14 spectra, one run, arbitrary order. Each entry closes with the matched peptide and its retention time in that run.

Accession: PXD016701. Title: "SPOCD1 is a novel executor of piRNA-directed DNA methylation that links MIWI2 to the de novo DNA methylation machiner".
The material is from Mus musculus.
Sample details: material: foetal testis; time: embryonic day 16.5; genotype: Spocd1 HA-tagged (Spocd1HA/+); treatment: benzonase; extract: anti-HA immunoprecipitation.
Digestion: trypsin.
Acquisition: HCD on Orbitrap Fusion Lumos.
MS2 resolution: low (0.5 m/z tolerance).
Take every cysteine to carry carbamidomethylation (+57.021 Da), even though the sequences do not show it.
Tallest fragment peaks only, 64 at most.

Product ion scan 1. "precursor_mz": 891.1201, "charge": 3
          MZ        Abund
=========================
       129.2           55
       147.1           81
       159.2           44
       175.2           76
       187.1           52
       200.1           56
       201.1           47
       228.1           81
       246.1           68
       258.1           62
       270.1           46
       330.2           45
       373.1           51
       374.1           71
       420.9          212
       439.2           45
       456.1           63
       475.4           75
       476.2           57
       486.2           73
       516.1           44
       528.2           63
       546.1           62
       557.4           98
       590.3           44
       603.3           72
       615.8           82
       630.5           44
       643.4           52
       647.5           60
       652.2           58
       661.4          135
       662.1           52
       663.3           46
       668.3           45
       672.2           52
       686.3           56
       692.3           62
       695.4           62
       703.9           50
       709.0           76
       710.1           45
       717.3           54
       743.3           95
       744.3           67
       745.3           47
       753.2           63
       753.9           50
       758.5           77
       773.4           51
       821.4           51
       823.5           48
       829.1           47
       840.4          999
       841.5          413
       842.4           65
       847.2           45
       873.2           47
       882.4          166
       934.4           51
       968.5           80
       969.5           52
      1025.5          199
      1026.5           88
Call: SSAQTAGSDNKNCLVLGQPGEALVVR (confidence 99%)
What each peak is: 147.1 = a2+ | 228.1 = b3-H2O+ | 246.1 = b3+ | 374.1 = b4+ | 420.9 = y8++ | 528.2 = b6-H2O+ | 557.4 = y5+ | 603.3 = b7+ | 661.4 = b13++ | 672.2 = b8-H2O+ | 686.3 = y6+ | 743.3 = y7+ | 840.4 = y8+ | 841.5 = y8+ isotope | 968.5 = y9+ | 969.5 = y9+ isotope | 1025.5 = y10+ | 1026.5 = y10+ isotope
RT (min): 86.2

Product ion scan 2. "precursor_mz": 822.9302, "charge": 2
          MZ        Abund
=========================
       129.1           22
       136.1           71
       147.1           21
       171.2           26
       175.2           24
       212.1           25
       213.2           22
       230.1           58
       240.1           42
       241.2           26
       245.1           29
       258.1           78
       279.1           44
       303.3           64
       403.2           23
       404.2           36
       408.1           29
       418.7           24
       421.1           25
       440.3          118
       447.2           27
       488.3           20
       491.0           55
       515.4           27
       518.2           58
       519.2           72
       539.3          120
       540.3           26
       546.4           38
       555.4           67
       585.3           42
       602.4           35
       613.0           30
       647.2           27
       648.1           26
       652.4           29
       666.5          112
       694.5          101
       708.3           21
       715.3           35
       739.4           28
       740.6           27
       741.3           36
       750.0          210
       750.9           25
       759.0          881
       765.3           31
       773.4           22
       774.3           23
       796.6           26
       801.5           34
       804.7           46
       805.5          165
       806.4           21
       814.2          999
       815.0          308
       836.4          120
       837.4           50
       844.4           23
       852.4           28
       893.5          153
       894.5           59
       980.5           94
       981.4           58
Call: VVDRDSEEAEVIRK (confidence 99%)
What each peak is: 129.1 = y1-H2O+ | 147.1 = y1+ | 171.2 = a2+ | 303.3 = y2+ | 515.4 = y4+ | 585.3 = b5+ | 666.5 = y11++ | 750.0 = b13++ | 801.5 = b7+ | 814.2 = p-H2O++ | 844.4 = y7+
RT (min): 45.1

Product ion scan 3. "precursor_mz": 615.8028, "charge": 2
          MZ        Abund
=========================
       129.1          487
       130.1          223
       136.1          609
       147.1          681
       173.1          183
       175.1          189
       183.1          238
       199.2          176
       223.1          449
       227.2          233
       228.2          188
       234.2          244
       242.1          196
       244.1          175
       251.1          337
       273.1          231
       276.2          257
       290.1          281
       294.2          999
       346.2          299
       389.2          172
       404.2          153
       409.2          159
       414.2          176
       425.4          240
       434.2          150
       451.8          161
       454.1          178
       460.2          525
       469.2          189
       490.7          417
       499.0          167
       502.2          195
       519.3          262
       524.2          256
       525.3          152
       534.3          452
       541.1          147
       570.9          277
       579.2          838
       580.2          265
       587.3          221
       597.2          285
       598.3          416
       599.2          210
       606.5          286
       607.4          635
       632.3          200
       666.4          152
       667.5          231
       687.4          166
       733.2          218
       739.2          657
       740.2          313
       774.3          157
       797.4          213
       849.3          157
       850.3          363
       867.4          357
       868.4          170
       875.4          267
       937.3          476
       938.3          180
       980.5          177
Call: YSLQSKDDFK (confidence 99%)
What each peak is: 129.1 = y1-H2O+ | 147.1 = y1+ | 223.1 = a2+ | 251.1 = b2+ | 276.2 = y2-H2O+ | 294.2 = y2+ | 346.2 = b3-H2O+ | 409.2 = y3+ | 434.2 = y7++ | 490.7 = y8++ | 524.2 = y4+ | 534.3 = y9++ | 579.2 = b5+ | 580.2 = b5+ isotope | 739.2 = y6+ | 740.2 = y6+ isotope | 867.4 = y7+ | 868.4 = y7+ isotope | 937.3 = b8+ | 938.3 = b8+ isotope | 980.5 = y8+
RT (min): 53.3

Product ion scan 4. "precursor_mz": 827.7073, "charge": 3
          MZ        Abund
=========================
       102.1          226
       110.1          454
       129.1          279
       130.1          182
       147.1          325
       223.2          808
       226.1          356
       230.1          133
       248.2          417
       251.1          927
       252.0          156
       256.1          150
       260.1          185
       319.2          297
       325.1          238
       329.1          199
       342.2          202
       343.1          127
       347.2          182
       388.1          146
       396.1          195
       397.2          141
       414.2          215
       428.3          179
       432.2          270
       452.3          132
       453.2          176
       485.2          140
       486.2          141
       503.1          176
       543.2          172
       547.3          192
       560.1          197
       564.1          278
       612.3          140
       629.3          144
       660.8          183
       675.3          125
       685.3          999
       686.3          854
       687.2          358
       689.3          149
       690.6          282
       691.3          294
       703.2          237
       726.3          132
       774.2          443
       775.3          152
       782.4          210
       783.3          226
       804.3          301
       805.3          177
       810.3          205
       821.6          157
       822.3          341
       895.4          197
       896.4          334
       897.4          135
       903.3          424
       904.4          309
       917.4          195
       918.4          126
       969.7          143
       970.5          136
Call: HLYECAEEESDNSLEKDIATK (confidence 99%)
What each peak is: 110.1 = imm H | 147.1 = y1+ | 223.2 = a2+ | 230.1 = y2-H2O+ | 248.2 = y2+ | 251.1 = b2+ | 319.2 = y3+ | 396.1 = b3-H2O+ | 414.2 = b3+ | 432.2 = y4+ | 452.3 = b7++ | 543.2 = b4+ | 547.3 = y5+ | 660.8 = y12++ | 675.3 = y6+ or a5+ | 685.3 = b5-H2O+ | 703.2 = b5+ | 774.2 = b6+ | 775.3 = b6+ isotope | 804.3 = y7+ | 805.3 = y7+ isotope | 903.3 = b7+ | 904.4 = b7+ isotope | 917.4 = y8+ | 918.4 = y8+ isotope
RT (min): 70.1

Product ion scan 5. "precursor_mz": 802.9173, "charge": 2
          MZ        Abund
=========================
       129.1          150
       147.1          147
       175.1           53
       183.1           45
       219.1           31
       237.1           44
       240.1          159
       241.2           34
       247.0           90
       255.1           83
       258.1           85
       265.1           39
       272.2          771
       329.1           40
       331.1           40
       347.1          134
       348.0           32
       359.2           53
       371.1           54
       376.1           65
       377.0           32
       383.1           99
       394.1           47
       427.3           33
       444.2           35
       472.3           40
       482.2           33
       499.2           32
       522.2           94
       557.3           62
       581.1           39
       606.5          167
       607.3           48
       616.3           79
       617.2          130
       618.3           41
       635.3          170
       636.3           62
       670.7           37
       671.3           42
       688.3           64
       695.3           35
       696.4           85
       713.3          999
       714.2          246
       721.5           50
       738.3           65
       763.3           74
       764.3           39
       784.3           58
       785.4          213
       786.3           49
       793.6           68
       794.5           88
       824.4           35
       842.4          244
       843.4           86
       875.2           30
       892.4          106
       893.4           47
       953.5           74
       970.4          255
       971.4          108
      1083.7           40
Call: YTEKLQEPPASSVR (confidence 99%)
What each peak is: 175.1 = y1+ | 237.1 = a2+ | 247.0 = b2-H2O+ | 265.1 = b2+ | 376.1 = b3-H2O+ | 394.1 = b3+ | 522.2 = b4+ | 606.5 = y11++ | 616.3 = y6+ | 617.2 = b5-H2O+ | 635.3 = b5+ | 636.3 = b5+ isotope | 695.3 = y7-H2O+ | 696.4 = y7-NH3+ | 713.3 = y7+ | 714.2 = y7+ isotope | 763.3 = b6+ | 764.3 = b6+ isotope | 824.4 = y8-H2O+ | 842.4 = y8+ | 843.4 = y8+ isotope | 892.4 = b7+ | 893.4 = b7+ isotope | 953.5 = y9-NH3+ | 970.4 = y9+ | 1083.7 = y10+
RT (min): 54.6

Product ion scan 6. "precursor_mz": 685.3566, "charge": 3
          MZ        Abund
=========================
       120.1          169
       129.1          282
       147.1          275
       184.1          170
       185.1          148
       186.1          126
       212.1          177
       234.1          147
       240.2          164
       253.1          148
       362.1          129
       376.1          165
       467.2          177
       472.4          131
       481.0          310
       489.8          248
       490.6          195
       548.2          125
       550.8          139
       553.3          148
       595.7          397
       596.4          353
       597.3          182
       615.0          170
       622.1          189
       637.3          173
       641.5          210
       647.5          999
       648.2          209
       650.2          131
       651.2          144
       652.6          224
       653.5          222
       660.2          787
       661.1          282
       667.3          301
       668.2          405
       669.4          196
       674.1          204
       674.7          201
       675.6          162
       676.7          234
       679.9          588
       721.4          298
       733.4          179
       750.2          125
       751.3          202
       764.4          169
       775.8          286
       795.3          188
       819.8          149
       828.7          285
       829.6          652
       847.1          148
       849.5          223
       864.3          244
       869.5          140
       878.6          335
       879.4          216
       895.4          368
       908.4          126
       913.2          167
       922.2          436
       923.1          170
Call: NPSVSEHLPDEKVQLFSK (confidence 99%)
What each peak is: 120.1 = imm F | 129.1 = y1-H2O+ | 147.1 = y1+ | 184.1 = a2+ | 212.1 = b2+ | 234.1 = y2+ | 467.2 = b5-H2O+ | 481.0 = y12+++ or b9++ | 595.7 = y10++ | 622.1 = y5+ | 647.5 = y17+++ | 652.6 = y11++ | 667.3 = b12++ | 721.4 = y6+ | 751.3 = b7+ | 849.5 = y7+ | 864.3 = b8+ | 878.6 = y15++ | 922.2 = y16++
RT (min): 76.1

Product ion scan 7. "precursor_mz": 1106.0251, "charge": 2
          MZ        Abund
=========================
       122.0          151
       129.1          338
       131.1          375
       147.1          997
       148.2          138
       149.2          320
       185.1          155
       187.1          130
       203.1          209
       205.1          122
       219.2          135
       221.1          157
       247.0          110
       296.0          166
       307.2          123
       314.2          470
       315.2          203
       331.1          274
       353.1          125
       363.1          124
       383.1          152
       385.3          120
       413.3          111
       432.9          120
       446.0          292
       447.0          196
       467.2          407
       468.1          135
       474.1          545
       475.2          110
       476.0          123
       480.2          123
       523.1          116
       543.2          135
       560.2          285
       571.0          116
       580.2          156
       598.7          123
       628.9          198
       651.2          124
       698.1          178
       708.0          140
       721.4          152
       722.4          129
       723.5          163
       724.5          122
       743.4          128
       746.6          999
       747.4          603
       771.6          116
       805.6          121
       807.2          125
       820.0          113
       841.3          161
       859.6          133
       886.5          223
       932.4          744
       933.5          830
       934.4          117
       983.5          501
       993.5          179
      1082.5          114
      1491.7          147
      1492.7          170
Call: FVPTDCPPAFFPLAAICCK (confidence 99%)
What each peak is: 129.1 = y1-H2O+ | 147.1 = y1+ | 219.2 = a2+ | 247.0 = b2+ | 307.2 = y2+ | 467.2 = y3+ | 468.1 = y3+ isotope | 560.2 = b5+ | 580.2 = y4+ | 651.2 = y5+ | 698.1 = y12++ | 746.6 = y13++ | 886.5 = a8+ | 932.4 = y8+ | 1491.7 = y13+ | 1492.7 = y13+ isotope
RT (min): 129.3

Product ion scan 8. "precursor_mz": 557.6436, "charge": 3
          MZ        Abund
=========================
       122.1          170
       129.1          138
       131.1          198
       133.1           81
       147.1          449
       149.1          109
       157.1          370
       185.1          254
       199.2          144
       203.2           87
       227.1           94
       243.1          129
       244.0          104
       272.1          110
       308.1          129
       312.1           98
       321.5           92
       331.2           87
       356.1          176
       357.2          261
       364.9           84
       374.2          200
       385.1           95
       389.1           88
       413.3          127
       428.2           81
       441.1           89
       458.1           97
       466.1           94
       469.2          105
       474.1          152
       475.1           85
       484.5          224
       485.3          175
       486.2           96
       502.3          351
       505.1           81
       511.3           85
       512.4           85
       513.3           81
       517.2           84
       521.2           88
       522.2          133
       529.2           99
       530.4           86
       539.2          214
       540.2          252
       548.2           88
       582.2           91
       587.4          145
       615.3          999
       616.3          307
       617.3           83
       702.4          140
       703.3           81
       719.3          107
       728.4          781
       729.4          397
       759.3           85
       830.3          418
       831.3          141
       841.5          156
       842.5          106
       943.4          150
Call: ALECLDQLLLQNIK (confidence 99%)
What each peak is: 129.1 = y1-H2O+ | 147.1 = y1+ | 157.1 = a2+ | 185.1 = b2+ | 243.1 = y2-NH3+ | 308.1 = y5++ | 357.2 = y3-NH3+ | 364.9 = y6++ | 374.2 = y3+ | 502.3 = y4+ | 529.2 = b9++ | 587.4 = b5+ | 615.3 = y5+ | 616.3 = y5+ isotope | 702.4 = b6+ | 703.3 = b6+ isotope | 728.4 = y6+ | 729.4 = y6+ isotope | 830.3 = b7+ | 831.3 = b7+ isotope | 841.5 = y7+ | 842.5 = y7+ isotope | 943.4 = b8+
RT (min): 123.6

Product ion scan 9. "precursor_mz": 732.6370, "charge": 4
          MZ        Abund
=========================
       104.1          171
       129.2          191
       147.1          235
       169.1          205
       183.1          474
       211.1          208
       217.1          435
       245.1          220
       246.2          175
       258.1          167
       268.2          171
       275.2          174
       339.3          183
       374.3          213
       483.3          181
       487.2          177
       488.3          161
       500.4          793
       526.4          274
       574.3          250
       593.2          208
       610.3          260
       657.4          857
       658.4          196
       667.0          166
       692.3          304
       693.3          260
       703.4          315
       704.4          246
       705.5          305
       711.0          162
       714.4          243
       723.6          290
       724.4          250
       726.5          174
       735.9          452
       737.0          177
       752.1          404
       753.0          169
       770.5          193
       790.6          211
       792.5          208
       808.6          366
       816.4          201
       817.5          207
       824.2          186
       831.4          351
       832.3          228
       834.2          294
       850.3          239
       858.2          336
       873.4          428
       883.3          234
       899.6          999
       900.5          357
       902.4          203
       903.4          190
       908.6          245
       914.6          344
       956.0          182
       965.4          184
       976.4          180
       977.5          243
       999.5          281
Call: MSGIVTSTRPGYHDIVTIPAGATNIEVK (confidence 99%)
What each peak is: 104.1 = imm M | 147.1 = y1+ | 500.4 = y10++ | 703.4 = y6+ | 752.1 = b14++ | 808.6 = b15++ | 831.4 = y8+ | 832.3 = y8+ isotope | 858.2 = b16++ | 899.6 = b17-H2O++ | 902.4 = y9+ | 908.6 = b17++ | 956.0 = b18-H2O++ | 965.4 = b18++ | 999.5 = y10+
RT (min): 92.0

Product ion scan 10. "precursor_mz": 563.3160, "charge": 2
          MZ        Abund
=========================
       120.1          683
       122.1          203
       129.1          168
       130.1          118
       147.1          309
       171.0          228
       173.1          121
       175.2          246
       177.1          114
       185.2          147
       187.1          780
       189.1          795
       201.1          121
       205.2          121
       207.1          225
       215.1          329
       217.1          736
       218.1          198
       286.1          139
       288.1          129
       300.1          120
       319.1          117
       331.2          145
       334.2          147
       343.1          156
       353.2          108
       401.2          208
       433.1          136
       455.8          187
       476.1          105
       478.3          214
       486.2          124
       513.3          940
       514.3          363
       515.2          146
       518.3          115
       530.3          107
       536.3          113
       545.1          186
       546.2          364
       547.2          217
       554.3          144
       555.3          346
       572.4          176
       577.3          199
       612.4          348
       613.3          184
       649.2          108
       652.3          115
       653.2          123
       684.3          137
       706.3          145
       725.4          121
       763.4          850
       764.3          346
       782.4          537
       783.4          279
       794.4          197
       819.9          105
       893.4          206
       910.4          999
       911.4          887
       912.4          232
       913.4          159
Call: DVEGLVPQIR (confidence 99%)
What each peak is: 175.2 = y1+ | 187.1 = a2+ | 215.1 = b2+ | 288.1 = y2+ | 401.2 = b4+ | 513.3 = y4+ | 554.3 = p-H2O++ | 555.3 = p-NH3++ | 612.4 = y5+ | 725.4 = y6+ | 782.4 = y7+ | 783.4 = y7+ isotope
RT (min): 92.9

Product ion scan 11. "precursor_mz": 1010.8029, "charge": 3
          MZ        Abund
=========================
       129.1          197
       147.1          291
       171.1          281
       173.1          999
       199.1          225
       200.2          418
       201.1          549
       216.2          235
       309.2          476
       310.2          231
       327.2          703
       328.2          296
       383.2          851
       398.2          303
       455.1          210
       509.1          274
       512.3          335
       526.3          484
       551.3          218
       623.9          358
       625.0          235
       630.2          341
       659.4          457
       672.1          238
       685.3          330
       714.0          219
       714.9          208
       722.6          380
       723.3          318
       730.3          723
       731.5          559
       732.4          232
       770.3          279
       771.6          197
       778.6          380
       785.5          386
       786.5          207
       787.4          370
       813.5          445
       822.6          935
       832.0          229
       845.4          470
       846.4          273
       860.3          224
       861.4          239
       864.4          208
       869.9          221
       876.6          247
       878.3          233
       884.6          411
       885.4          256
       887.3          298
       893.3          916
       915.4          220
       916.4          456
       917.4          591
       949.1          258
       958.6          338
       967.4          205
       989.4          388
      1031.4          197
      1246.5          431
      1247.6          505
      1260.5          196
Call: TVGTDRETEQEPTQAQVEDADAFEHVK (confidence 99%)
What each peak is: 129.1 = y1-H2O+ | 147.1 = y1+ | 173.1 = a2+ | 201.1 = b2+ | 383.2 = y3+ | 512.3 = y4+ | 623.9 = b11++ | 630.2 = b6+ | 659.4 = y5+ | 714.0 = b13-H2O++ | 723.3 = b13++ | 730.3 = y6+ | 813.5 = b15-H2O++ | 822.6 = b15++ | 845.4 = y7+ | 846.4 = y7+ isotope | 860.3 = b8+ | 893.3 = y16++ | 916.4 = y8+ | 989.4 = b9+ | 1031.4 = y9+ | 1246.5 = b11+ | 1260.5 = b23++
RT (min): 71.1

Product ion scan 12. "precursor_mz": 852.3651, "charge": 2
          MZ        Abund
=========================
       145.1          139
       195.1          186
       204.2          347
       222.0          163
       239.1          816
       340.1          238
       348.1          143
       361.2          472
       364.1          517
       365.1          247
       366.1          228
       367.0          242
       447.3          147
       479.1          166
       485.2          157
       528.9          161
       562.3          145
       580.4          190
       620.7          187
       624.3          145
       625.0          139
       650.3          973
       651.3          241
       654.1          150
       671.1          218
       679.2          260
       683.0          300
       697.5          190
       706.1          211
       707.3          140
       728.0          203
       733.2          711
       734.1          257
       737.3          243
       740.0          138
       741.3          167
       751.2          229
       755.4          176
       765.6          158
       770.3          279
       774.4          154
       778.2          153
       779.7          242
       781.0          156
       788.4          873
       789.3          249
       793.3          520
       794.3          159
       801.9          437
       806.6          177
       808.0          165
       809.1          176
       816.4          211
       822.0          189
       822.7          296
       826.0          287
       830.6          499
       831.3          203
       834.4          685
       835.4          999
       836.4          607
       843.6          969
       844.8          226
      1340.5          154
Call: THTGERPNACTDCGK (confidence 99%)
What each peak is: 204.2 = y2+ | 239.1 = b2+ | 340.1 = b3+ | 364.1 = y3+ | 479.1 = y4+ | 562.3 = y5-H2O+ | 580.4 = y5+ | 683.0 = y12++ | 733.2 = y13++ | 740.0 = y6+ | 801.9 = y14++ | 843.6 = p-H2O++ | 1340.5 = b12+
RT (min): 29.1

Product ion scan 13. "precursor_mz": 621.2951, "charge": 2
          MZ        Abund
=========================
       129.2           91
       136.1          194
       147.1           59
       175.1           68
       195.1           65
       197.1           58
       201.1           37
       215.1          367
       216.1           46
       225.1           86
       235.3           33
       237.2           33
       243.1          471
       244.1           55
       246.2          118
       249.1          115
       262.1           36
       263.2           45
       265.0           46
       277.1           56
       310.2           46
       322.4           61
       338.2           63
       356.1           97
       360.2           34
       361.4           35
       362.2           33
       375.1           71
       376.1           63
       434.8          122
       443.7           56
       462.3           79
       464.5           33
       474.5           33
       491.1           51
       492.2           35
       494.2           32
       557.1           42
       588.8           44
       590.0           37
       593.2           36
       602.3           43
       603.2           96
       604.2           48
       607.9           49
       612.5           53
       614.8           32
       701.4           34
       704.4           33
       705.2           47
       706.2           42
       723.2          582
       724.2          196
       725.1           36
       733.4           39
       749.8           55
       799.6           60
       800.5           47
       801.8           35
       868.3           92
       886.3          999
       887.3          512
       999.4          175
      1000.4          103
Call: ELIYTCSEAR (confidence 99%)
What each peak is: 136.1 = imm Y | 175.1 = y1+ | 215.1 = a2+ | 225.1 = b2-H2O+ | 243.1 = b2+ | 246.2 = y2+ | 338.2 = b3-H2O+ | 356.1 = b3+ | 375.1 = y3+ | 434.8 = y7-H2O++ | 443.7 = y7++ | 462.3 = y4+ | 602.3 = b5-H2O+ | 603.2 = b5-NH3+ | 705.2 = y6-H2O+ | 723.2 = y6+ | 724.2 = y6+ isotope | 868.3 = y7-H2O+ | 886.3 = y7+ | 887.3 = y7+ isotope | 999.4 = y8+ | 1000.4 = y8+ isotope
RT (min): 63.2

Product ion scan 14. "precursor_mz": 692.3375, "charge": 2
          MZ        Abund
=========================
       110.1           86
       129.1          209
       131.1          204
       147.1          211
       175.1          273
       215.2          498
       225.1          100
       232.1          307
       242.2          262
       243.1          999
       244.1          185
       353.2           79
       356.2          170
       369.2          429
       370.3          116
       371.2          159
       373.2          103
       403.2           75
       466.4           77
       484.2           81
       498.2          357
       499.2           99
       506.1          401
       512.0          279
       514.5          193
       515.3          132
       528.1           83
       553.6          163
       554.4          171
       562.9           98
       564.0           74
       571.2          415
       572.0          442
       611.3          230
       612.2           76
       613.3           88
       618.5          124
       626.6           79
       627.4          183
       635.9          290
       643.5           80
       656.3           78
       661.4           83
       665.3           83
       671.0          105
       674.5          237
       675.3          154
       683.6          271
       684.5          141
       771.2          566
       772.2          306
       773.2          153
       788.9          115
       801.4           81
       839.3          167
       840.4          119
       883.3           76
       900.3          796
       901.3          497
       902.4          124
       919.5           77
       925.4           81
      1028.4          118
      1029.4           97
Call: LELQECLEHGR (confidence 99%)
What each peak is: 110.1 = imm H | 175.1 = y1+ | 215.2 = a2+ | 225.1 = b2-H2O+ | 232.1 = y2+ | 243.1 = b2+ | 356.2 = b3+ | 369.2 = y3+ | 370.3 = y3+ isotope | 466.4 = b4-H2O+ | 484.2 = b4+ | 498.2 = y4+ | 499.2 = y4+ isotope | 571.2 = y9++ | 611.3 = y5+ | 612.2 = y5+ isotope | 613.3 = b5+ | 635.9 = y10++ | 771.2 = y6+ | 772.2 = y6+ isotope | 883.3 = y7-NH3+ | 900.3 = y7+ | 901.3 = y7+ isotope | 1028.4 = y8+ | 1029.4 = y8+ isotope
RT (min): 65.2